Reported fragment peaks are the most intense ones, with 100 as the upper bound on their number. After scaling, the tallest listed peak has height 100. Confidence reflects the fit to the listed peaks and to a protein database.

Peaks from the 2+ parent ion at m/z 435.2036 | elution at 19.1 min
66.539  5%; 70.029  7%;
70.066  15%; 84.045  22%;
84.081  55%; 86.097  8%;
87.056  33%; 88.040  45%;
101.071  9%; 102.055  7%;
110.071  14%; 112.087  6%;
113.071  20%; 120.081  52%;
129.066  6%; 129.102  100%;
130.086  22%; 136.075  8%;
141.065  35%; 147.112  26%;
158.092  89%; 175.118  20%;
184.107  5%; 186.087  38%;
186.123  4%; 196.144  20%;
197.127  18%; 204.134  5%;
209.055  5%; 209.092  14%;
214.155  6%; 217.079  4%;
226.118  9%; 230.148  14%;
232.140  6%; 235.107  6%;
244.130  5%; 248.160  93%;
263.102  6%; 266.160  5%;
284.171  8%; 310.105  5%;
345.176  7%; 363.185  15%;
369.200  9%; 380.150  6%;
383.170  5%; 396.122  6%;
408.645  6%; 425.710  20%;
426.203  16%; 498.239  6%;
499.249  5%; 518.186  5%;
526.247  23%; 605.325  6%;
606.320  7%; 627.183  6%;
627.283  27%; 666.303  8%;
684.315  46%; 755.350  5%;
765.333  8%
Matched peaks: immonium K-17 84.081, a1 87.056, immonium D 88.040, y1-18 129.102, y1-17 130.086, immonium Y 136.075, y1 147.112, a2 158.092, b2 186.087, y2-18 230.148, y2 248.160, y3-18 345.176, y3 363.185, precursor-18^2+ 426.203, y4 526.247, y5 627.283, y6-18 666.303, y6 684.315, y7 755.350
Candidate sequences:
  NAGTYDTK: 0.99
Formula: C36H56N10O15
Monoisotopic mass: 868.3927 Da
Precursor mass error: -0.0 ppm
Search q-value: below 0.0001
Protein: Tubulin polymerization-promoting protein family member 3 (TPPP3, A0A5F8APG9)
Residues: 166-173
Precursor neutral mass: 868.393 Da
Residues the ladder does not order: none

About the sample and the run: The study's record names Macaca mulatta and Rattus norvegicus. Heat-stable (boiled, high salt, beta-mercaptoethanol) brain lysate; DTT or TCEP reduction, iodoacetamide alkylation, trypsin digestion, C18 desalting; total or TiO2-enriched phosphopeptides; nanoAcquity C18 140 min gradient, Q Exactive Plus, top-20 DDA HCD. The sample: material: dorsolateral prefrontal cortex; time: 25.3 years of age; age group: aged; extract: heat-stable fraction, total lysate (unenriched). Cleaved with trypsin.